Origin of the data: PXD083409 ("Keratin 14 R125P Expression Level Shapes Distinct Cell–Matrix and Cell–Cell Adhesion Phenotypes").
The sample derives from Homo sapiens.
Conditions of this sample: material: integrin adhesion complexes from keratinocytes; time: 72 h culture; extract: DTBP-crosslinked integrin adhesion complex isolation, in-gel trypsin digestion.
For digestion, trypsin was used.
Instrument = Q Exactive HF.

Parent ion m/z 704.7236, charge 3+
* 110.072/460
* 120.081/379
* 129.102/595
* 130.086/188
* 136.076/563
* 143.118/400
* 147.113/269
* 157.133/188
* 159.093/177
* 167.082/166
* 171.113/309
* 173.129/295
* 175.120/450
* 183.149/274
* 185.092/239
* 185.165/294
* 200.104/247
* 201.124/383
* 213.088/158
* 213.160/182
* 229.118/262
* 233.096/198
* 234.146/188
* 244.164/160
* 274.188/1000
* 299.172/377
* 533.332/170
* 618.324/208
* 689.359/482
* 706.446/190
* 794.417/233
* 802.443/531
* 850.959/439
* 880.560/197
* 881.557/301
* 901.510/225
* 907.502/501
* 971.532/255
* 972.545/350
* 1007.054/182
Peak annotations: 274.188 y2, 802.443 y7, 907.502 y15^2+, 689.359 y6, 175.120 y1, 850.959 y14^2+, 143.118 a2, 299.172 b3, 972.545 y9, 171.113 b2, 185.165 internal-VL-28, 971.532 y16^2+, 200.104 internal-AQ, 794.417 y13^2+, 901.510 y8, 618.324 y5, 213.160 internal-VL, 1007.054 y17^2+, 159.093 immonium W
First choice: VAQLLERW[+15.9949]QAVLAQTDVR, probability 0.70